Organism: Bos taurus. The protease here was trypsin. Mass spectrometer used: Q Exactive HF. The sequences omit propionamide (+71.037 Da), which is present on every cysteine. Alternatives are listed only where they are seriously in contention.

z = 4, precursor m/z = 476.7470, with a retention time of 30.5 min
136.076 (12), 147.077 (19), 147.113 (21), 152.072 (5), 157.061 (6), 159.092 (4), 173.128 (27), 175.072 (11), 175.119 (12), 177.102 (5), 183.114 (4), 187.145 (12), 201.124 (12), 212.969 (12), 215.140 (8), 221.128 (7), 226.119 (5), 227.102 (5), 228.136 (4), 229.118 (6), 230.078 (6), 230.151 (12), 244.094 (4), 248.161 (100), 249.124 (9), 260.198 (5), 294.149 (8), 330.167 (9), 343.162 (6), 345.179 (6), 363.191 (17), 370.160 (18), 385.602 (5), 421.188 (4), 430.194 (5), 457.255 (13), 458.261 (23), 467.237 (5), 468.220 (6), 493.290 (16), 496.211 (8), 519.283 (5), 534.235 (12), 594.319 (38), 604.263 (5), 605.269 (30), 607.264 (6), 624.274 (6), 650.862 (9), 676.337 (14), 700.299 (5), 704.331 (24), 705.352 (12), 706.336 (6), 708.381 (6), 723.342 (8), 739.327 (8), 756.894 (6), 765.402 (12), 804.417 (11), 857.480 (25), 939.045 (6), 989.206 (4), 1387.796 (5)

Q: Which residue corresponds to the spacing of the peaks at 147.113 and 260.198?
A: They sit 113.085 apart, and that matches leucine or isoleucine (L/I) (residue mass 113.084).

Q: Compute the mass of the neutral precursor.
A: With 1.00728 as the proton mass, (m/z − 1.00728) × 4 = 1902.959 Da.

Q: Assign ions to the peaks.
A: 147.113 y1 +K, 260.198 y2 +L, 857.480 y7, 493.290 y8²⁺ +K, 594.319 y10²⁺ +SD, 650.862 y11²⁺ +I, 708.381 y12²⁺ +D, 765.402 y13²⁺ +N, 175.072 b2 +SS, 604.263 b6, 756.894 y13-NH3²⁺, 157.061 b2-H2O, 244.094 b3-H2O, 147.077 a2, 343.162 internal LND, 430.194 internal SLND

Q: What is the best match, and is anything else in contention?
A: SSSLNDISDKPEKDQLK 0.99

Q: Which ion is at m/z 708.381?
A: Peak m/z 708.381 -> y12²⁺: the last 12 residues (DISDKPEKDQLK), charge 2+.